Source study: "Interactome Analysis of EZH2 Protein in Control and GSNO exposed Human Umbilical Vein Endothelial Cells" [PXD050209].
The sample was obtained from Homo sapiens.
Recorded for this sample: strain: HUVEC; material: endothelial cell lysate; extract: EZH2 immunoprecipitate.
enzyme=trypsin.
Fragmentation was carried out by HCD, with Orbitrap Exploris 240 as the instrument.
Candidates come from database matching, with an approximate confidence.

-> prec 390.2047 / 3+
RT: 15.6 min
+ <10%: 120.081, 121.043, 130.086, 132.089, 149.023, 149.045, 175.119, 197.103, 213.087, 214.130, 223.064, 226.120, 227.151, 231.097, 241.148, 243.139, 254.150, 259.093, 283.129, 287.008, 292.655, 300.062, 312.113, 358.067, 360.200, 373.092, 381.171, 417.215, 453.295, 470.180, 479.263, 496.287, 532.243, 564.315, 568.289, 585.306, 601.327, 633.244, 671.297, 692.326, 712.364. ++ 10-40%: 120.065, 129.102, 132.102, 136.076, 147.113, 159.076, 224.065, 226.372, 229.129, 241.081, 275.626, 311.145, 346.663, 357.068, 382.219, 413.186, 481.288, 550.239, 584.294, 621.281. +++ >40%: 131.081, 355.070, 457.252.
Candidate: GRPAVCQPQGR (99%)
Mods: none; Precursor mass error: -0.7 ppm; Explained intensity: 20%; Cleavages seen: 7 of 10; Protein: Keratinocyte proline-rich protein (KPRP, Q5T749); Protein positions: 167-177; Taxon: Homo sapiens; Precursor neutral mass: 1167.592 Da; Order taken from the database: G1-R2, P3-A4, Q9-G10
Interpreted peaks:
mz,ion
175.119,y(1)
197.103,b(2)-NH3
214.130,b(2)
229.129,y(4)²⁺
241.148,b(5)²⁺
292.655,b(6)²⁺
360.200,y(3)
382.219,b(4)
453.295,a(5)
457.252,y(4)
481.288,b(5)
568.289,y(5)-NH3
584.294,b(6)
585.306,y(5)
671.297,y(6)-NH3
712.364,b(7)